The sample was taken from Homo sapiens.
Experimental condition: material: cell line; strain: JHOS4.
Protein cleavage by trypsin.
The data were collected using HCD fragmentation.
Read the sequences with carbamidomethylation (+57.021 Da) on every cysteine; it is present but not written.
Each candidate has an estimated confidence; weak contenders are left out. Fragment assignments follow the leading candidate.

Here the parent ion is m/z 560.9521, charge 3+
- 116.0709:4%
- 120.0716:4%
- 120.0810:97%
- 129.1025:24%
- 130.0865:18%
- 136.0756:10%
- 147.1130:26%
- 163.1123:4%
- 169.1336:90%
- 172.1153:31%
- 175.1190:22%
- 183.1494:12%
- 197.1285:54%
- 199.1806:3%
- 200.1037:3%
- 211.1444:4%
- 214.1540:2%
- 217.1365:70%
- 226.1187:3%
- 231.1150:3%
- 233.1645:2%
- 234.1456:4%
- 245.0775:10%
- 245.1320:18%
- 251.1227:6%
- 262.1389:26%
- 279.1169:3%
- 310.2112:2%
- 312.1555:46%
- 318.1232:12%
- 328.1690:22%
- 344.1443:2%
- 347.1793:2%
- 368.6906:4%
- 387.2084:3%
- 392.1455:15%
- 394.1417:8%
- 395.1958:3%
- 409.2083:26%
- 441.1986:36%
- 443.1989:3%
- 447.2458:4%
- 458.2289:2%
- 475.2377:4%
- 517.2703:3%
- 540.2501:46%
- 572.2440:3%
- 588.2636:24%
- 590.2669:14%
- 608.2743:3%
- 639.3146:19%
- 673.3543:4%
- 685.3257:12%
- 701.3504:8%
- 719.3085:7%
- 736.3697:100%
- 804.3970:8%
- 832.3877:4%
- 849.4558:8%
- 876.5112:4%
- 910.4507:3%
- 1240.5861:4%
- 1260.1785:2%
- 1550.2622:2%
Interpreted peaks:
y1 147.1130
y2 262.1389
y3 409.2083
y4 540.2501
y5 639.3146
y6 736.3697
y6(2+) 368.6906
y7 849.4558
y10 1240.5861
y13(3+) 517.2703
b2 245.1320
b6 685.3257
b7 832.3877
y1-H2O 129.1025
y1-NH3 130.0865
a2 217.1365
a7 804.3970
PV-CO internal 169.1336
LP-CO internal 183.1494
PV internal 197.1285
LP internal 211.1444
VM internal 231.1150
DE internal 245.0775
MF-CO internal 251.1227
MF internal 279.1169
LPV internal 310.2112
PVD internal 312.1555
PVM internal 328.1690
VDE internal 344.1443
DEF internal 392.1455
MFD internal 394.1417
PVDE internal 441.1986
PVMF internal 475.2377
PVDEF internal 588.2636
PVMFD internal 590.2669
PVDEFL internal 701.3504
imm F 120.0810
Proposed peptide: MLPVDEFLPVMFDK, probability 99%
Error: +2.5 ppm
Explained intensity: 85%
Bonds covered: 11 of 13
Protein: Procollagen galactosyltransferase 1 (COLGALT1, Q8NBJ5)
Protein positions: 518-531
Organism: Homo sapiens
Order taken from the database: P3-V4, D5-E6